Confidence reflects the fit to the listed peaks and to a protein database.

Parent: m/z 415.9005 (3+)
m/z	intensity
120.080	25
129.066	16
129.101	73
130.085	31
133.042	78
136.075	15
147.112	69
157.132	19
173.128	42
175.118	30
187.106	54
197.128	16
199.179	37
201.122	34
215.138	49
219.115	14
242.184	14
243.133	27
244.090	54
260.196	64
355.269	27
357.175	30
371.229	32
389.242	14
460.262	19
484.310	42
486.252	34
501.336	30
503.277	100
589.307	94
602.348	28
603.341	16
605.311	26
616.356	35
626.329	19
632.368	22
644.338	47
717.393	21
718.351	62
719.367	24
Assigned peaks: 147.112 y1+, 260.196 y2+, 389.242 y3+, 503.277 y4+, 602.348 y5+, 242.184 b2+, 355.269 b3+, 484.310 b4+, 644.338 b5+, 129.101 y1-H2O+, 130.085 y1-NH3+, 371.229 y3-H2O+, 486.252 y4-NH3+, 626.329 b5-H2O+, 357.175 int(NEL), 133.042 imm C(cam)
Candidate: KLLEC[+57.0215]VNELK
Confidence: 0.99
Modified residues: carbamidomethylation on C5; Molecular formula: C54H96N14O17S; Precursor mass error: -0.2 ppm; Source protein: Structural maintenance of chromosomes protein 3 (smc-3, B2FDA8); Organism: Caenorhabditis elegans; Neutral mass: 1244.680 Da

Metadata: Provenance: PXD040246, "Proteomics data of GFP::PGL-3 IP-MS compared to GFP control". Organism of origin: Caenorhabditis elegans. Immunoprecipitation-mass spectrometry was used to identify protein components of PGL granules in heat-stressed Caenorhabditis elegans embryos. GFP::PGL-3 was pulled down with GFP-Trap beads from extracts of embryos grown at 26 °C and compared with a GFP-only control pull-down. The sample: material: embryos; treatment: heat stress (26 °C); extract: GFP-Trap immunoprecipitation. Cleaved with trypsin. The peptide ions were fragmented by HCD; the mass spectrometer was Orbitrap Exploris 480.